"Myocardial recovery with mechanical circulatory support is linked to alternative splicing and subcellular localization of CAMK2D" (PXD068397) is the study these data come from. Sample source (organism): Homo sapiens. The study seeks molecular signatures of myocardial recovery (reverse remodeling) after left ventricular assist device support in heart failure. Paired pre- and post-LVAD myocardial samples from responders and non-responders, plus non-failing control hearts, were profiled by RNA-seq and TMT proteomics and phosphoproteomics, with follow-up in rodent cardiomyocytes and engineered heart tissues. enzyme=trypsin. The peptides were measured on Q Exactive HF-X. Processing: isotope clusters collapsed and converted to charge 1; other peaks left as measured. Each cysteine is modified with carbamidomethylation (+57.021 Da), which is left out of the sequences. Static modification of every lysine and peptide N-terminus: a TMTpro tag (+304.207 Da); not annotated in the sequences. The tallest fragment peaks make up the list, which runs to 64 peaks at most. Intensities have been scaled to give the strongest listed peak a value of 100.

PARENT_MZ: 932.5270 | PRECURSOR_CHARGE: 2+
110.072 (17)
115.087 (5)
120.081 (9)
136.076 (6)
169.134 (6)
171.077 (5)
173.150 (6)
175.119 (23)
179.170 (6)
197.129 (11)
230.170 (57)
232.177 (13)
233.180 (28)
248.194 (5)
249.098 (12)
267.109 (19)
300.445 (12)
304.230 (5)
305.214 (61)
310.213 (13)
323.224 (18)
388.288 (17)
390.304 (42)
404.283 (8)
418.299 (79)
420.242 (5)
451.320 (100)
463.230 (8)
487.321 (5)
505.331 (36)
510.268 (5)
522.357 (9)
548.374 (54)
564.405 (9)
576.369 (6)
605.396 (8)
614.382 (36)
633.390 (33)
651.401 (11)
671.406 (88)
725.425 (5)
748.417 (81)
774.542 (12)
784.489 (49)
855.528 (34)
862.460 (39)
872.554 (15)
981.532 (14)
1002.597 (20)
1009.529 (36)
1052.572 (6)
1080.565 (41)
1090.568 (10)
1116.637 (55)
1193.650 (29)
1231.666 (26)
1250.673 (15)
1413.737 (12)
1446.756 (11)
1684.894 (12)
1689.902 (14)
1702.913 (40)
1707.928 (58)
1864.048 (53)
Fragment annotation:
451.320 y1 +K
614.382 y2 +Y
671.406 y3 +G
784.489 y4 +L
855.528 y5 +A
1002.597 y6 +F
1116.637 y7 +N
1231.666 y8 +N(deam)
1446.756 y10 +SQ
418.299 b1 +L
505.331 b2 +S
633.390 b3 +Q
748.417 b4 +N(deam)
862.460 b5 +N
1009.529 b6 +F
1080.565 b7 +A
1193.650 b8 +L
1250.673 b9 +G
1413.737 b10 +Y
487.321 b2-H2O
390.304 a1
605.396 a3
981.532 a6
1052.572 a7
1864.048 precursor
120.081 imm(F)
136.076 imm(Y)
305.214 whole tag
ID: LSQN(deam)NFALGYK
How sure: 0.99
Mods: deamidation on N4; Cleavages seen: 10 of 10; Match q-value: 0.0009; Protein match: Non-selective voltage-gated ion channel VDAC3 (VDAC3, Q9Y277); Protein positions: 164-174